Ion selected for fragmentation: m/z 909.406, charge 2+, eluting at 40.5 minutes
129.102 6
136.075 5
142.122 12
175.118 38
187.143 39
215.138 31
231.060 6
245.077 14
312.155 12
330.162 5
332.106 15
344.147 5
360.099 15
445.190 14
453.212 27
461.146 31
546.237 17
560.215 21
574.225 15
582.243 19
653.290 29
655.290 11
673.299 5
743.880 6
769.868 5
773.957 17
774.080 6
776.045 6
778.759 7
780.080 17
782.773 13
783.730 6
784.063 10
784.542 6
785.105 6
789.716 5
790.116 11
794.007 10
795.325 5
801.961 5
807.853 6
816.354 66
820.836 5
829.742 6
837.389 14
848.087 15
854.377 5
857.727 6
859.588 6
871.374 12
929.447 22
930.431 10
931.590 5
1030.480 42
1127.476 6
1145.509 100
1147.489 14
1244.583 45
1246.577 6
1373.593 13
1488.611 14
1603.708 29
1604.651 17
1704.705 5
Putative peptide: ITDDEVDTLYAEYDR 0.99
Modified residues: none; Molecular formula: C78H116N18O32; Intensity explained: 66%; Backbone bonds with an ion: 13 of 14; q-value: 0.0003; Protein's organism: Bacillus subtilis; Measured neutral mass: 1816.797 Da; Residues whose order the peaks leave open: Y13-D14
Annotated peaks: 136.075 (imm(Y)), 175.118 (y1), 187.143 (a2), 215.138 (b2), 231.060 (internal-DD), 245.077 (internal-DE), 312.155 (b3-18), 330.162 (b3), 332.106 (internal-TDD), 344.147 (internal-DEV), 445.190 (b4), 453.212 (y3), 461.146 (internal-TDDE), 546.237 (a5), 574.225 (b5), 582.243 (y4), 653.290 (y5), 655.290 (b6-18), 673.299 (b6), 816.354 (y6), 871.374 (b8-18), 929.447 (y7), 1030.480 (y8), 1145.509 (y9), 1244.583 (y10), 1603.708 (y13), 1704.705 (y14)

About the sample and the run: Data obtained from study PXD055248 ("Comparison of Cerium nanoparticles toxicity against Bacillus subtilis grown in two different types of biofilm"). Species sampled: Bacillus subtilis. Digested with trypsin. The instrument used was Q Exactive.